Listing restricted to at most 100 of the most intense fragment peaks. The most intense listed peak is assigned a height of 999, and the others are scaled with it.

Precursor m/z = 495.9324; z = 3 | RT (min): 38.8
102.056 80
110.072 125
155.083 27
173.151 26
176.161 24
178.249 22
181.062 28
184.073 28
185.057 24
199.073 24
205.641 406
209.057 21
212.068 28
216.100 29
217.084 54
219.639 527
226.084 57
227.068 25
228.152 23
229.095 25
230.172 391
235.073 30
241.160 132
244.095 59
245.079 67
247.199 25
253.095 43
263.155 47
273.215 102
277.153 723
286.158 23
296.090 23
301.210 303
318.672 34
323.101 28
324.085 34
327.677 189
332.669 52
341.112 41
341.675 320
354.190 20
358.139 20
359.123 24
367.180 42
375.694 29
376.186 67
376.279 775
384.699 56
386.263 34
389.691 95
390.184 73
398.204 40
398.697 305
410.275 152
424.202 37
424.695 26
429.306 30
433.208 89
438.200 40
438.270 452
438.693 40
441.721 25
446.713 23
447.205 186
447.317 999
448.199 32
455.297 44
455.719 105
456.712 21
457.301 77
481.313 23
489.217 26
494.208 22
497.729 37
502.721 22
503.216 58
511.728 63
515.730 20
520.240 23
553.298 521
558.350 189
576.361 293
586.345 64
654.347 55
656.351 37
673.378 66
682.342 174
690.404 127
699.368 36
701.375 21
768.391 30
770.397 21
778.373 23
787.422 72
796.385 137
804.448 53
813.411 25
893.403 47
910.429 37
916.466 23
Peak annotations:
376.279  y1 +K[TMT6plex]
447.317  y2 +A
576.361  y3 +E
690.404  y4 +N
804.448  y5 +N
301.210  b1 +[TMT6plex]-A
438.270  b2 +H
219.639  b2 2+
553.298  b3 +D
277.153  b3 2+
682.342  b4 +E
341.675  b4 2+
796.385  b5 +N
398.697  b5 2+
910.429  b6 +N
455.719  b6 2+
520.240  b7 2+ +E
429.306  y2-H2O
558.350  y3-H2O
673.378  y4-NH3
787.422  y5-NH3
916.466  y6-NH3
332.669  b4-H2O 2+
778.373  b5-H2O
389.691  b5-H2O 2+
390.184  b5-NH3 2+
893.403  b6-NH3
446.713  b6-H2O 2+
447.205  b6-NH3 2+
511.728  b7-NH3 2+
273.215  a1
410.275  a2
654.347  a4
768.391  a5
216.100  int. EN-CO
217.084  int. DE-CO
226.084  int. EN-H2O
227.068  int. DE-H2O
229.095  int. NN
244.095  int. EN
245.079  int. DE
253.095  int. HD
341.112  int. DEN-H2O
358.139  int. ENN
359.123  int. DEN
102.056  immonium E
110.072  immonium H
230.172  tag ion
First choice: [TMT6plex]-AHDENNEAK[TMT6plex] (very strong, 99%)
Mods: a TMT 6/10/11-plex tag on the N-terminus and a TMT 6/10/11-plex tag on K9
Calculated monoisotopic mass: 1484.7625 Da
Error: +8.6 ppm
Intensity explained: 78%
Cleavages seen: 8 of 8
Protein match: Small ribosomal subunit protein uS17 (rpsQ, B8G1X5)
Protein positions: 47-55
Organism: Desulfitobacterium hafniense
Measured neutral mass: 1484.775 Da
Stretches of unproven order: none

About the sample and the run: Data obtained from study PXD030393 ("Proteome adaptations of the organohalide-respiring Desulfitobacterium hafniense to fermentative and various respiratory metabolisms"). The sample was prepared from Desulfitobacterium hafniense DCB-2. Conditions of this sample: strain: DCB-2; material: cells; extract: OFF-Gel peptide fraction; fraction: 01. Enzymatic digestion was performed using trypsin. The measurements used Orbitrap Fusion Lumos as the mass spectrometer and HCD for fragmentation.